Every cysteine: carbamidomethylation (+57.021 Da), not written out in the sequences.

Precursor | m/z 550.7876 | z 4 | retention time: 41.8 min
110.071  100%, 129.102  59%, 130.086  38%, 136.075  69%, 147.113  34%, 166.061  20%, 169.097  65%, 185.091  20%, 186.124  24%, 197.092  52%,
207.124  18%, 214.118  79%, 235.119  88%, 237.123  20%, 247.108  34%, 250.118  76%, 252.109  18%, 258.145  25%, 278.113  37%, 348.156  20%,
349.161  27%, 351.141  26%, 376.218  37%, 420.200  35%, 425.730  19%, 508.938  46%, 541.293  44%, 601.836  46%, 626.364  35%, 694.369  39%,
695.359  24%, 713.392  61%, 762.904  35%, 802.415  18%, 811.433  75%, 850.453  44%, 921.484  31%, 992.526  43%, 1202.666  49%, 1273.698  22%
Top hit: VNYTTPHNAPIAAHSHLTQK (very strong, 99%)
Calculated mass: 2199.1185 Da; Precursor error: +1.3 ppm; Matched intensity: 89%; Bond coverage: 13 of 19; Measured neutral mass: 2199.121 Da
Peaks accounted for: imm H at 110.071; internal-PH at 235.119; b2 at 214.118; internal-NY-CO at 250.118; y15(2+) at 811.433; imm Y at 136.075; internal-AP at 169.097; y6 at 713.392; y1-H2O at 129.102; b2-NH3 at 197.092; y11 at 1202.666; y11(2+) at 601.836; y14(3+) at 508.938; y15(3+) at 541.293; y7 at 850.453; y9 at 992.526; y13(2+) at 694.369; y1-NH3 at 130.086; internal-NY at 278.113; y3 at 376.218; internal-PHNA at 420.200; y5 at 626.364; y14(2+) at 762.904; y1 at 147.113; y8 at 921.484; internal-PHN at 349.161; y2-NH3 at 258.145; a2 at 186.124; y12 at 1273.698; y7(2+) at 425.730; internal-HN at 252.109; internal-PH-CO at 207.124

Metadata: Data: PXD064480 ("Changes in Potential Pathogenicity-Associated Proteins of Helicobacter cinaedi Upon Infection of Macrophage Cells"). This sample is of Helicobacter cinaedi CCUG 18818 = ATCC BAA-847 origin. Recorded for this sample: strain: ATCC BAA-847. The peptides come from proteins digested with trypsin. Data acquired on Q Exactive HF.